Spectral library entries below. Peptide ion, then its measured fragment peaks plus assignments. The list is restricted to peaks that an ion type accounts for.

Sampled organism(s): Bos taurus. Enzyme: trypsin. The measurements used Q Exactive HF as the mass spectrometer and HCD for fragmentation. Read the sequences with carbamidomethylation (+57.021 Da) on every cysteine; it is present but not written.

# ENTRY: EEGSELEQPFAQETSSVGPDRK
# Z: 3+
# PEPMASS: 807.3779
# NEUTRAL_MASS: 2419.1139
145.060 = 0.241 (internal GS)
147.113 = 0.163 (y1+)
199.071 = 1.000 (internal SE-H2O)
213.087 = 0.300 (internal PD)
217.082 = 0.348 (internal SE)
225.122 = 0.239 (internal EL-H2O)
231.097 = 0.776 (a2+)
241.082 = 0.926 (b2-H2O+)
243.134 = 0.384 (internal EL)
256.092 = 0.244 (internal EGS-H2O)
258.110 = 0.208 (internal EQ)
259.092 = 0.458 (b2+)
274.103 = 0.327 (internal EGS)
298.103 = 0.279 (b3-H2O+)
303.214 = 0.429 (y2+)
371.194 = 0.200 (y7-NH3++)
385.135 = 0.753 (b4-H2O+)
387.188 = 0.214 (internal GSEL)
514.175 = 0.597 (b5-H2O+)
515.289 = 0.181 (y4+)
532.188 = 0.174 (b5+)
572.317 = 0.751 (y5+)
627.261 = 0.343 (b6-H2O+)
759.884 = 0.816 (y14++)
814.896 = 0.233 (y15-H2O++)
815.395 = 0.368 (y15-NH3++)
845.438 = 0.279 (y8+)
879.932 = 0.183 (y16-NH3++)
888.428 = 0.289 (y16++)
944.974 = 0.325 (y17++)
946.487 = 0.333 (y9+)
1075.532 = 0.389 (y10+)
1203.589 = 0.308 (y11+)
1518.735 = 0.549 (y14+)
How sure: almost certain, 99%

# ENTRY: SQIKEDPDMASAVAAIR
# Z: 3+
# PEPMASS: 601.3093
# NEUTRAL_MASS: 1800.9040
175.119 = 0.397 (y1+)
199.072 = 0.126 (b2-NH3+)
216.098 = 0.616 (b2+)
230.113 = 0.148 (internal ASA)
329.181 = 0.152 (b3+)
359.243 = 0.206 (y3+)
430.277 = 0.709 (y4+)
529.346 = 0.805 (y5+)
687.419 = 1.000 (y7+)
701.336 = 0.160 (b6+)
758.451 = 0.412 (y8+)
798.403 = 0.118 (b7+)
913.415 = 0.778 (b8+)
How sure: almost certain, 99%

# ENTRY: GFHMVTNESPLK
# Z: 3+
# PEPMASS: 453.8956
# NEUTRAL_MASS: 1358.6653
147.113 = 1.000 (y1+)
177.102 = 0.601 (a2+)
260.197 = 0.258 (y2+)
324.145 = 0.176 (b3-H2O+)
342.156 = 0.592 (b3+)
357.251 = 0.734 (y3+)
444.276 = 0.588 (y4+)
572.261 = 0.198 (b5+)
573.330 = 0.241 (y5+)
How sure: almost certain, 99%